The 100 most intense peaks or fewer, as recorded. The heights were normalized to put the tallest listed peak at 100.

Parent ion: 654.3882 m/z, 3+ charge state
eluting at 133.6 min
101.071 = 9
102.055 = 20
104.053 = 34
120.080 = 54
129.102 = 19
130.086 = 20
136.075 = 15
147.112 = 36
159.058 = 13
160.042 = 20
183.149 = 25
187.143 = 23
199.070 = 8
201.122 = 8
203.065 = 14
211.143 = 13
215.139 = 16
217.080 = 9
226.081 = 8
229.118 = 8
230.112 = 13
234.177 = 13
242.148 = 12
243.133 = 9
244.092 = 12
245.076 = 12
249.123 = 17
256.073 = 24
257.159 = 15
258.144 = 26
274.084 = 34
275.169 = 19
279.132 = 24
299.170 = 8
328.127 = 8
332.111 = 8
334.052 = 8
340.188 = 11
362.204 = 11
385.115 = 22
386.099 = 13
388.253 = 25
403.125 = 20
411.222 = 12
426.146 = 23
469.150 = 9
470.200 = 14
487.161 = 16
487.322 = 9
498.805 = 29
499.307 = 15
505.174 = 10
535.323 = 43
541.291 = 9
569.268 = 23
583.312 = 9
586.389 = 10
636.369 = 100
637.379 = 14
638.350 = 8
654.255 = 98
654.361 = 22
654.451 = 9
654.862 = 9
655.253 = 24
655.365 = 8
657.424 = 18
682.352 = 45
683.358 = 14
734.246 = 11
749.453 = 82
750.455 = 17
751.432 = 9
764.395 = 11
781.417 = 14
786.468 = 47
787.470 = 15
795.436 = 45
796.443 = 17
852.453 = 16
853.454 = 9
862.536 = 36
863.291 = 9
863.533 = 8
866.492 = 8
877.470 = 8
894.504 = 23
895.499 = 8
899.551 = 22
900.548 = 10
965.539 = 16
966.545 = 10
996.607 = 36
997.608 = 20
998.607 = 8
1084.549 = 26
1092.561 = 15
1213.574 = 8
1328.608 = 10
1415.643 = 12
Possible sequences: {"LPGWEVIVAPLEAVQLVK": 0.99}
Elemental formula: C94H153N21O24
Precursor mass error: +1.5 ppm
From protein: Acetyl-CoA decarbonylase/synthase complex subunit gamma (GXM18_01140, A0ABX6J2B2)
Residues: 424-441
Neutral mass: 1960.143 Da
Stretches of unproven order: L1-P2, G3-V6, Q15-V17
Fragment assignments: imm Q (101.071); imm E (102.055); y1-18 (129.102); y1-17 (130.086); y1 (147.112); a2 (183.149); b2 (211.143); internal-AVQ (299.170); internal-PLE (340.188); internal-APLE (411.222); internal-PGWE (470.200); y4 (487.322); y9^2 (498.805); y9^2 13C (499.307); internal-PGWEV (569.268); y5 (586.389); internal-PLEAVQ (638.350); a6 (654.361); y6 (657.424); b6 (682.352); b6 13C (683.358); y7 (786.468); y7 13C (787.470); b7 (795.436); b7 13C (796.443); b8 (894.504); b8 13C (895.499); y8 (899.551); y8 13C (900.548); b9 (965.539); b9 13C (966.545); y9 (996.607); y9 13C (997.608); y9 13C2 (998.607)

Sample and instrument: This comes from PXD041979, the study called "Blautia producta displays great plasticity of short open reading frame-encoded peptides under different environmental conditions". In terms of species, the sample is from Blautia producta ATCC 27340 = DSM 2950. Protease for the digest: trypsin. Acquired with HCD fragmentation.